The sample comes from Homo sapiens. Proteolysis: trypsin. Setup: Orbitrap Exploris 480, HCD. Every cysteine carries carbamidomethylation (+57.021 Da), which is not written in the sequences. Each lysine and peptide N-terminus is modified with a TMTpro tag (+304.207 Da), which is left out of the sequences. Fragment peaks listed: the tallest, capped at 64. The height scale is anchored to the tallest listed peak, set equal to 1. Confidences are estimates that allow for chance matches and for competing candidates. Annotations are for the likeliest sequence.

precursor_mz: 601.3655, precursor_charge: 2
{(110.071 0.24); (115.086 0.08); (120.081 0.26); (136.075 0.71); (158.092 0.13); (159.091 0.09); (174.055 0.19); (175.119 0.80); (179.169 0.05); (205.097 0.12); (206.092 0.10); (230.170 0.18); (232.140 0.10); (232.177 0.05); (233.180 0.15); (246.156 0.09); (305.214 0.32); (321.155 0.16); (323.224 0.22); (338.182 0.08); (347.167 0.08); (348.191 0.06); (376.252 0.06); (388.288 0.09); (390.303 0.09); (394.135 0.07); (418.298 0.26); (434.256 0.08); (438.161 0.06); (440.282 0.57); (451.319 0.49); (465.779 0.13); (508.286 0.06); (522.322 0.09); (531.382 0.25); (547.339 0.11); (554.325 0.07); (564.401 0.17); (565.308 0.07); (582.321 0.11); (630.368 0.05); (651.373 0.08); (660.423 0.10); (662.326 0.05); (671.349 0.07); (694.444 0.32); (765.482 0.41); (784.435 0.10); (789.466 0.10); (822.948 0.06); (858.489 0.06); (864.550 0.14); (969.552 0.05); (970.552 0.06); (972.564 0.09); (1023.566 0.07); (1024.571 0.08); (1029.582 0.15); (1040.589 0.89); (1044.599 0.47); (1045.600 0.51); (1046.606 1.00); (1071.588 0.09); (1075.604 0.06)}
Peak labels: imm Y at 136.075; y1-NH3 at 158.092; y1 at 175.119; tag ion at 305.214; y2-NH3 at 321.155; y2 at 338.182; internal LYA at 348.191; a1 at 390.303; b1 at 418.298; y4 at 508.286; b2 at 531.382; y5 at 671.349; b3 at 694.444; b4 at 765.482; y6 at 784.435; b5 at 864.550
Interpretation: LLYAVYR (prob. 99%)
Mass error: -2.2 ppm; Intensity explained: 32%; Backbone bonds with an ion: 6 of 6; Source protein: Prolyl endopeptidase FAP (FAP, Q12884); Position in protein: 584-590; Precursor neutral mass: 1200.716 Da